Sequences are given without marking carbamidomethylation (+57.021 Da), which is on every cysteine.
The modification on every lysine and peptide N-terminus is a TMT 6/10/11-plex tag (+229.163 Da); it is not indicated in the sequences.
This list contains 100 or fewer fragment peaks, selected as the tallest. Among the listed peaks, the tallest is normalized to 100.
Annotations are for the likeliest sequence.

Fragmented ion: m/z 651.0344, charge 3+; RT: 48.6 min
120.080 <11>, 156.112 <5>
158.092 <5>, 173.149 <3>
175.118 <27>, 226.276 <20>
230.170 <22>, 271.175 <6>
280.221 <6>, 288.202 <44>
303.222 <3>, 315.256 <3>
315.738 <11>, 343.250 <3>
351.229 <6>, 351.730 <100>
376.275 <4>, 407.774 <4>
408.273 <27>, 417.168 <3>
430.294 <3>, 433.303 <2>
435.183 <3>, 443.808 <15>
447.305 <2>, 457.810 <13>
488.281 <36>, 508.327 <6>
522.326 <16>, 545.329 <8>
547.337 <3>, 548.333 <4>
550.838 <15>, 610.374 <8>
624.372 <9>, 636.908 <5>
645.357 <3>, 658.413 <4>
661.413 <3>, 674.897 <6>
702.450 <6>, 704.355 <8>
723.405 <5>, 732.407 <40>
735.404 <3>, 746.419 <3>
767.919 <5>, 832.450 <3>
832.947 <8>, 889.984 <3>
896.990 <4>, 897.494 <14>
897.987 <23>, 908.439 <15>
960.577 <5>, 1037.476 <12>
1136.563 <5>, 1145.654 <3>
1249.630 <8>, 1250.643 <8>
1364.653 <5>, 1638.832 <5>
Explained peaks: y1 +R at 175.118, y2 +I at 288.202, y4 +AE at 488.281, y6 +TD at 704.355, y8 +GF at 908.439, y9 +E at 1037.476, y10 +V at 1136.563, y11 +L at 1249.630, y12 +D at 1364.653, b2 +KD at 702.450, b2^2+ at 351.730, b3^2+ +L at 408.273, b4^2+ +V at 457.810, b5^2+ +E at 522.326, b6^2+ +G at 550.838, b7^2+ +F at 624.372, b8^2+ +T at 674.897, b9^2+ +D at 732.407, b10^2+ +A at 767.919, b11^2+ +E at 832.450, y1-17 at 158.092, y2-17 at 271.175, b9-18^2+ at 723.405, precursor-17^3+ at 645.357, int EGFT at 435.183, imm. F at 120.080, intact tag at 230.170, y11 isotope at 1250.643
Best candidate: KDLVEGFTDAEIR
P(correct): 0.99
PTMs: only the fixed ones
Monoisotopic mass: 1950.0828 Da
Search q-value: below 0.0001
Protein's organism: Homo sapiens

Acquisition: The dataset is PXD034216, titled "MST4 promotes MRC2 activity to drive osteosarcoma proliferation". Sampled organism(s): Homo sapiens. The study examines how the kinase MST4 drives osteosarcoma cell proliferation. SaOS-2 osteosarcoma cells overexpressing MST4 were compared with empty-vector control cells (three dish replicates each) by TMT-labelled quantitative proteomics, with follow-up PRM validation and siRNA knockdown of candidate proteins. Sample details: strain: SaOS-2; material: osteosarcoma cells; tmt mix: MST4 overexpression and empty vector control, three replicates each. Peptides were generated by digestion with trypsin. Mass spectrometer Orbitrap Fusion, fragmentation HCD.